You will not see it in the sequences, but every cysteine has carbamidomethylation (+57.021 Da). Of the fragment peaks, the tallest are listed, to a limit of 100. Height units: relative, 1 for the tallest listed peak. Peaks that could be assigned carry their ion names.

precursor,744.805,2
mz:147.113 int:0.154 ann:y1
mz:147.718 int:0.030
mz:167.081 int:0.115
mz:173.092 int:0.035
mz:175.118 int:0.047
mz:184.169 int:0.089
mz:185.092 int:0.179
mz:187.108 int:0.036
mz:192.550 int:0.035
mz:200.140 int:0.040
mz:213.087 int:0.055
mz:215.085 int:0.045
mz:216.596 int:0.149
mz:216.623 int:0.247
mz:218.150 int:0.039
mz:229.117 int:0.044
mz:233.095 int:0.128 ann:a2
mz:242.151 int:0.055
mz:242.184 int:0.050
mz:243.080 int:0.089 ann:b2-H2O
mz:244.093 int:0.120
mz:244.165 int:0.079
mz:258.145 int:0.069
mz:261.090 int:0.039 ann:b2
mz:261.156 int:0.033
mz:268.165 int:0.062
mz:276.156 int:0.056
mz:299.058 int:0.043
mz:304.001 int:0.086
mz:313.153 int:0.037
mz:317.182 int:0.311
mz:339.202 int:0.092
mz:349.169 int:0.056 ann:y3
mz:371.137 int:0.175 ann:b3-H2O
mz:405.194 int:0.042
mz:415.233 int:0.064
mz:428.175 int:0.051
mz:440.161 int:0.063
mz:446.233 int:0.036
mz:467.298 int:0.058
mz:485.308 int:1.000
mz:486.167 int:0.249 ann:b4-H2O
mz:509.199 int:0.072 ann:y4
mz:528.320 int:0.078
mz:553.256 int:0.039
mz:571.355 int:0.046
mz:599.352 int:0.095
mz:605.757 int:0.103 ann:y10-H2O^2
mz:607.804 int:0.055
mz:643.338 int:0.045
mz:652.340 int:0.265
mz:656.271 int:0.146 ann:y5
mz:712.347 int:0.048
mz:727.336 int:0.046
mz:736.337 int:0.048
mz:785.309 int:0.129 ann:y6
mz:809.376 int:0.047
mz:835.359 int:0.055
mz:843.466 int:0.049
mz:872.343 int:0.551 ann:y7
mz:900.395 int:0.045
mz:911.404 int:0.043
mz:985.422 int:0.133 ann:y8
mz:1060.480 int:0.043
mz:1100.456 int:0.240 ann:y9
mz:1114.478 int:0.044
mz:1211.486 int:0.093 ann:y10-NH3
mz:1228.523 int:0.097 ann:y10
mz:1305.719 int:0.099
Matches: {"EMQDLSEFCSDK": 0.99}
Chemical formula: C60H93N15O25S2 | Calculated monoisotopic mass: 1487.5908 Da | Share of listed intensity explained: 34% | Bond coverage: 9 of 11 | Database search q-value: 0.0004 | Species: Bos taurus | Residues the ladder does not order: E1-M2, S10-D11

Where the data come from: The origin of the sample is Bos taurus. Proteolytic enzyme: trypsin. Fragmentation was carried out by HCD, with Q Exactive as the instrument.